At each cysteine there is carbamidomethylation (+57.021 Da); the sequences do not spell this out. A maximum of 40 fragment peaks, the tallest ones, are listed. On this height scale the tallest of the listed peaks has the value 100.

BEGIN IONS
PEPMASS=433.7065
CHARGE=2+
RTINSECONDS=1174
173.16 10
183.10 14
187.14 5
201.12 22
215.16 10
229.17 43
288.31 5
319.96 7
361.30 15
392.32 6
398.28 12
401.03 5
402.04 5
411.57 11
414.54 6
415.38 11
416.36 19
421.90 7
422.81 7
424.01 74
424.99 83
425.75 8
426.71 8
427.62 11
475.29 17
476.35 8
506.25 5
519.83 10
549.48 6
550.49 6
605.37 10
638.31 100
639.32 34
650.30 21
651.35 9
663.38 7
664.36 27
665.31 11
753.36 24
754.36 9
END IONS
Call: IDYNGER
Posterior probability: 0.95
Alternative assignments: none
PTMs: none
Calculated monoisotopic mass: 865.3930 Da
Precursor error: +6.3 ppm
Intensity explained: 55%
Bonds covered: 4 of 6
Protein match: Protein disulfide-isomerase (P4HB, P07237)
Protein's organism: Homo sapiens
Measured neutral mass: 865.398 Da
Termini: one end was not made by the enzyme
Order taken from the database: G5-R7
Ions assigned: 201.12: a2, 229.17: b2, 361.30: y3, 392.32: b3, 424.99: prec-H2O²⁺, 475.29: y4, 506.25: b4, 638.31: y5, 639.32: y5 13C, 664.36: a6, 753.36: y6, 754.36: y6 13C

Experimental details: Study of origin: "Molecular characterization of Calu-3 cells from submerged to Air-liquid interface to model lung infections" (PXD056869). Source species: Homo sapiens. Cells lysed in 8 M urea, sonicated, reduced with DTT, alkylated with IAA, trypsin digested, C18 desalted. EASY-Spray C18 50 cm nLC1000, 80 min gradient, Orbitrap Velos, CID top 20 DDA. Protease: trypsin. The instrument was LTQ Orbitrap Velos, and the fragmentation method was CID. Expect fragment mass errors of up to 0.5 m/z.